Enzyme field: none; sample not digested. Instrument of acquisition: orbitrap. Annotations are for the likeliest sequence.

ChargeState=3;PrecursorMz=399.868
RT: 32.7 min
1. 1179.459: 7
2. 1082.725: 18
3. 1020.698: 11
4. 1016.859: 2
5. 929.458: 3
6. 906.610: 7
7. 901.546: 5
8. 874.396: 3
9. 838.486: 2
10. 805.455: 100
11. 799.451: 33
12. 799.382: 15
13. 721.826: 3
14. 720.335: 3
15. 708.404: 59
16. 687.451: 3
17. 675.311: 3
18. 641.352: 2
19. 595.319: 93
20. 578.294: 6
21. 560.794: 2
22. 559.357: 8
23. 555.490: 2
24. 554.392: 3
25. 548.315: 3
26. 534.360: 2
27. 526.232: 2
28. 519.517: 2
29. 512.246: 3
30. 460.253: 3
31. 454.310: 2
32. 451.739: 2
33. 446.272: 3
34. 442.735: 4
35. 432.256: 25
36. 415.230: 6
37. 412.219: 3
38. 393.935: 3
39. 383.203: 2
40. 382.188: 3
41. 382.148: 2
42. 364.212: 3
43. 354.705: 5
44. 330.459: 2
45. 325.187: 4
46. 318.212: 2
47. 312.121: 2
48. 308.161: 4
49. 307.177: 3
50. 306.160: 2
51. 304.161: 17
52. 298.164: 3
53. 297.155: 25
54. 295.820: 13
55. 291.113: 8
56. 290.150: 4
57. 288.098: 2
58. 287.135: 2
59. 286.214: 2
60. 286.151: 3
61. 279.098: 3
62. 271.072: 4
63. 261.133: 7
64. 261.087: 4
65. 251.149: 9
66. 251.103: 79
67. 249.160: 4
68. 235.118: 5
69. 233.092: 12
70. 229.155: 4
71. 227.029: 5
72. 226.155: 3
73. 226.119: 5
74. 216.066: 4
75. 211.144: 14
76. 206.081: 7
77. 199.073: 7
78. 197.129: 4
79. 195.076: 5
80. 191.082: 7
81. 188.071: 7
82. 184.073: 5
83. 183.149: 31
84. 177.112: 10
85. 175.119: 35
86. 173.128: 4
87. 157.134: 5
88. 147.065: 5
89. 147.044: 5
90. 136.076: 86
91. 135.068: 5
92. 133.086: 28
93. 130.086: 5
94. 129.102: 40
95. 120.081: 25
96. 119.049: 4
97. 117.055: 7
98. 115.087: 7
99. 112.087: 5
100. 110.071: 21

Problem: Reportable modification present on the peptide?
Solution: No reportable modification.

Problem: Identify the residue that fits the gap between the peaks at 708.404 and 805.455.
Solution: Taking the difference yields 97.051, in agreement with proline (P), residue mass 97.053.

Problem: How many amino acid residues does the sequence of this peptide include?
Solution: It has 9 residues.

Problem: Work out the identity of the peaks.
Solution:
* 175.119 = y1 +R
* 304.161 = y2 +E
* 432.256 = y3 +K
* 595.319 = y4 +Y
* 298.164 = y4++
* 708.404 = y5 +L
* 354.705 = y5++
* 805.455 = y6 +P
* 460.253 = y7++ +N
* 279.098 = b2 +DY
* 512.246 = b8++
* 286.151 = y2-H2O
* 287.135 = y2-NH3
* 415.230 = y3-NH3
* 578.294 = y4-NH3
* 451.739 = y7-NH3++
* 261.087 = b2-H2O
* 251.103 = a2
* 183.149 = int. PL-CO
* 211.144 = int. PL
* 325.187 = int. NPL
* 112.087 = R-NH3 immonium
* 136.076 = Y immonium

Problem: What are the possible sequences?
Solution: DYNPLYKER, 99%

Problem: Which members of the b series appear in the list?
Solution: b2 and b8.